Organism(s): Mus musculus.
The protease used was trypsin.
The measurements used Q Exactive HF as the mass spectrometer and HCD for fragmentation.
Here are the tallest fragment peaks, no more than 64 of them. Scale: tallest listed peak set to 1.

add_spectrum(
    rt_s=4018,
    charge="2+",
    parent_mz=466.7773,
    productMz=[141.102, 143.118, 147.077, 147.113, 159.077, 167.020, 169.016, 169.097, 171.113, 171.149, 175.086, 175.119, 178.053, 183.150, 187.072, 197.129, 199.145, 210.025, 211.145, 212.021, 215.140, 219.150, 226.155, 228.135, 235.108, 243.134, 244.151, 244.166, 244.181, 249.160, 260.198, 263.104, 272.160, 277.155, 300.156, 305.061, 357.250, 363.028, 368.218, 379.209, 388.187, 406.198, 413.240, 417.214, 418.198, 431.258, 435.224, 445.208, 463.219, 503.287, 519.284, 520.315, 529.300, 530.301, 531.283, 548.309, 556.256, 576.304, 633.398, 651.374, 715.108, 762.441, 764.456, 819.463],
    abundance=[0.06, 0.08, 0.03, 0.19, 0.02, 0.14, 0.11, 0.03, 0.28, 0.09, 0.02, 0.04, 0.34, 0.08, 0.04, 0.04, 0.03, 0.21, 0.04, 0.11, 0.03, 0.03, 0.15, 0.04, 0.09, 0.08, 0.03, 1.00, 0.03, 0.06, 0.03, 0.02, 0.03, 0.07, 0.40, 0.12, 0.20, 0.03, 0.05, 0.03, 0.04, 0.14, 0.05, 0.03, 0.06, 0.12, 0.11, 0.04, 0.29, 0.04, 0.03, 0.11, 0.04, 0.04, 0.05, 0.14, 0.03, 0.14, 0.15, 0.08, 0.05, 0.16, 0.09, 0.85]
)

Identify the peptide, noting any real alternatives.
{"IGELYLPK": "confident"}

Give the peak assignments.
244.166 -> y2+, 819.463 -> y7+, 300.156 -> b3+, 463.219 -> internal-GELY, 171.113 -> b2+, 357.250 -> y3+, 147.113 -> y1+, 762.441 -> y6+, 226.155 -> y2-H2O+, 633.398 -> y5+, 406.198 -> internal-ELY, 576.304 -> b5+, 548.309 -> a5+, 520.315 -> y4+, 243.134 -> internal-EL, 143.118 -> a2+, 183.150 -> internal-LP-CO, 277.155 -> internal-LY, 249.160 -> internal-LY-CO, 413.240 -> b4+, 211.145 -> internal-LP, 388.187 -> internal-ELY-H2O, 503.287 -> y4-NH3+, 187.072 -> internal-GE, 519.284 -> internal-ELYL, 215.140 -> internal-EL-CO, 272.160 -> a3+, 159.077 -> internal-GE-CO